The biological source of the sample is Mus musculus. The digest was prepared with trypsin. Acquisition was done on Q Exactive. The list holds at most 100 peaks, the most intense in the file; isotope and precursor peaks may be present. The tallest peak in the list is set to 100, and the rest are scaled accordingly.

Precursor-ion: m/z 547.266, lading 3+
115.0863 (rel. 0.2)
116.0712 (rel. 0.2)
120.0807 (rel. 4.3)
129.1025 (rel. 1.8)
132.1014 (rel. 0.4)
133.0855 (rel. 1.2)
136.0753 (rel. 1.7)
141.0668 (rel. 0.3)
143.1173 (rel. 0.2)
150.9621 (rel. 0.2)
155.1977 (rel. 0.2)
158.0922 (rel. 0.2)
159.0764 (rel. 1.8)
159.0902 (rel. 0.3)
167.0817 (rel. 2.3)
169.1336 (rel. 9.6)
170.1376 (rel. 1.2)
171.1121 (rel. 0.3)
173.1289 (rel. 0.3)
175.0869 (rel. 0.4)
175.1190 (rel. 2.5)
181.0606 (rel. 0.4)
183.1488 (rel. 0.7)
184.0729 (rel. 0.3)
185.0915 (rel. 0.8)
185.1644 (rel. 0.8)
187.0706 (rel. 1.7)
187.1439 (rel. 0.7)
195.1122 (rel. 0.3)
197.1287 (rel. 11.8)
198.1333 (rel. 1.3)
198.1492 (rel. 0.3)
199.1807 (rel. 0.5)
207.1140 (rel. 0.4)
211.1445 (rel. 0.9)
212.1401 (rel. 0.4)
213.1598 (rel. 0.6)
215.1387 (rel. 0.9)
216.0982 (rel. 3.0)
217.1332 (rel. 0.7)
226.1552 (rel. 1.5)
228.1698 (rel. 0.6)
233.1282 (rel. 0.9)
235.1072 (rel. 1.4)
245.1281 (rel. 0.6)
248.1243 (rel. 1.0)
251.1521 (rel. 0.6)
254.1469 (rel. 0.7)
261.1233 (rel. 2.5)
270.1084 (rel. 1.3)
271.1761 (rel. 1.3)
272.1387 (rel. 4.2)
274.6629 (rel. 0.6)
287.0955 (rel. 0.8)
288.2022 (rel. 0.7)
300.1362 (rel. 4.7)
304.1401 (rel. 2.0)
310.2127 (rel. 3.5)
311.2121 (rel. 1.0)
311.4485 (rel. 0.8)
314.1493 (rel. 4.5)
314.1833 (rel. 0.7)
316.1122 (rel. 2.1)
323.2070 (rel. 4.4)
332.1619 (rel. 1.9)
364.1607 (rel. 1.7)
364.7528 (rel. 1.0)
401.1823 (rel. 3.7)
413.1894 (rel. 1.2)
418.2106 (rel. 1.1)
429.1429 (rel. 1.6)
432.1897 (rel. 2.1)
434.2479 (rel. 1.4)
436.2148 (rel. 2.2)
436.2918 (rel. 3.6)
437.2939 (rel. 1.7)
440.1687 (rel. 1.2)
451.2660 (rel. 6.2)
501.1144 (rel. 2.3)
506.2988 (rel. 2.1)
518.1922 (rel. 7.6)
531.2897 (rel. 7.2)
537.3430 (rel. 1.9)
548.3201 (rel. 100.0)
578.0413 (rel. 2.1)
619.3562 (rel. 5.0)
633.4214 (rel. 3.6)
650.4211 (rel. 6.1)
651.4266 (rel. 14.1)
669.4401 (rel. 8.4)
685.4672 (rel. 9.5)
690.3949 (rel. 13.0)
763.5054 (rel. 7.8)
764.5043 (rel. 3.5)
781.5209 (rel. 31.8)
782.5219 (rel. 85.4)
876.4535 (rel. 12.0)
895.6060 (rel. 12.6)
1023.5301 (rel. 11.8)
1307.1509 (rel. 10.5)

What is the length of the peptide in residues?
Residue count: 15.

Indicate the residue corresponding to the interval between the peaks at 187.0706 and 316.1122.
Gap 129.0416: glutamate (E), residue mass 129.0426.

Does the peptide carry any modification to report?
No, none.

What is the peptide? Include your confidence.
{"DAEMAVFGEAAPYLR": "99%"}

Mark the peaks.
y1 = 175.12; y2 = 288.20; y3 = 451.27; y4++ = 274.66; y5 = 619.36; y6 = 690.39; y8 = 876.45; y9 = 1023.53; b2 = 187.07; b3 = 316.11; b5 = 518.19; y1-NH3 = 158.09; y2-NH3 = 271.18; y4-NH3 = 531.29; b4-H2O = 429.14; a2 = 159.08; APY internal = 332.16; immonium F = 120.08; immonium Y = 136.08